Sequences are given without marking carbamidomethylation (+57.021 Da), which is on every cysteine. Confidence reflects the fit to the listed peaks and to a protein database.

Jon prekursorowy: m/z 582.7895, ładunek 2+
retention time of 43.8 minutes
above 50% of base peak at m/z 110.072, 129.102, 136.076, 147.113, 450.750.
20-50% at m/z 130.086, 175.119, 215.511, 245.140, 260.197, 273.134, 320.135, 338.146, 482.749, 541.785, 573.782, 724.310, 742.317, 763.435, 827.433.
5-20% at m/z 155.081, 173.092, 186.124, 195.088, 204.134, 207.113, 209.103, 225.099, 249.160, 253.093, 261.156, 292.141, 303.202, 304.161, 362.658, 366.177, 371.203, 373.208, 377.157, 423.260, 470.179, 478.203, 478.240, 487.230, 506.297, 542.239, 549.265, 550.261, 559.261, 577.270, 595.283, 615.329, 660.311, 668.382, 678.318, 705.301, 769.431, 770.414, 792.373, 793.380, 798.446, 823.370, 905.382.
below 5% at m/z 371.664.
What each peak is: 147.113 = y1, 260.197 = y2, 423.260 = y3, 770.414 = y6, 827.433 = y7, 482.749 = y8++, 338.146 = b3, 595.283 = b6, 742.317 = b7, 371.664 = b7++, 905.382 = b8, 129.102 = y1-H2O, 130.086 = y1-NH3, 506.297 = y4-CH4SO, 763.435 = y7-CH4SO, 450.750 = y8-CH4SO++, 320.135 = b3-H2O, 377.157 = b4-H2O, 478.203 = b5-H2O, 577.270 = b6-H2O, 678.318 = b7-CH4SO, 724.310 = b7-H2O, 362.658 = b7-H2O++, 173.092 = a2, 573.782 = p-H2O++, 195.088 = internal HG, 209.103 = internal AH, 110.072 = H immonium, 136.076 = Y immonium
Proposed sequence: EAHGTVM[Oxidation]YIK - 99%
Modified residues: oxidation on M7; Elemental formula: C51H81N13O16S; Monoisotopic mass: 1163.5645 Da; Precursor mass error: -0.0 ppm; Matched intensity: 65%; Bond coverage: 7 of 9; Observed mass: 1163.564 Da

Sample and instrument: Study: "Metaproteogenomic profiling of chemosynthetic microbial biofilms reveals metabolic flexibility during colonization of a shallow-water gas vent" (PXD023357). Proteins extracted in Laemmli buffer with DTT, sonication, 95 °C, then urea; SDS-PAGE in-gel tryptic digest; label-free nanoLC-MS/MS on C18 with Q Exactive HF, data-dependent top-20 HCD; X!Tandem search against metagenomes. Digestion protease: trypsin.